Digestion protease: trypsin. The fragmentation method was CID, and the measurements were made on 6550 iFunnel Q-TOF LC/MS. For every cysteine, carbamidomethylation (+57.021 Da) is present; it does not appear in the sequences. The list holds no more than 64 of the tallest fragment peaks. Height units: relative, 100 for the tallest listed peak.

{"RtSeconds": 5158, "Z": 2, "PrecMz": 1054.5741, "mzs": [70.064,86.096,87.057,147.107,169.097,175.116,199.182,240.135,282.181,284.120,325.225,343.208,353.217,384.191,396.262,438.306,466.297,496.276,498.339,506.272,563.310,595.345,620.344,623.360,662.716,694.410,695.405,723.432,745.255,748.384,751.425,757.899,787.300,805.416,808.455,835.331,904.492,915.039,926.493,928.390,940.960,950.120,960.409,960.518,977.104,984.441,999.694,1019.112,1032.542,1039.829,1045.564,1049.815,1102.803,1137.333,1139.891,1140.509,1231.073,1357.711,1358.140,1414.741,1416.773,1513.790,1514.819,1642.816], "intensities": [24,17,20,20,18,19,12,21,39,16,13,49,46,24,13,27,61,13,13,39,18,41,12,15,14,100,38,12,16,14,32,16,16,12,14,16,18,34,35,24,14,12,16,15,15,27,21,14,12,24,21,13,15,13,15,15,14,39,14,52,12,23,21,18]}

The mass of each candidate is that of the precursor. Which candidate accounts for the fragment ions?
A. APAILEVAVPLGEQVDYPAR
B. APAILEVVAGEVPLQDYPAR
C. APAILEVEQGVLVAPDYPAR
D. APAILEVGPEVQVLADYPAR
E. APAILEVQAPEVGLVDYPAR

APAILEVGPEVQVLADYPAR, candidate D. Matched b and y ions stand at 12 for A, 12 for B, 12 for C, 17 for D and 12 for E.

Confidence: secure
Peak assignments:
immonium P	70.064
immonium L/I	86.096
b2	169.097
y1	175.116
b3	240.135
internal PAI	282.181
a4	325.225
y3	343.208
b4	353.217
a5	438.306
b5	466.297
y4	506.272
b6	595.345
b7	694.410
y14-H2O^2	748.384
b8	751.425
y7	805.416
y8	904.492
y17-NH3^2	926.493
y9	1032.542
parent-H2O^2	1045.564
y12	1357.711
y13	1414.741
y14	1513.790
y15	1642.816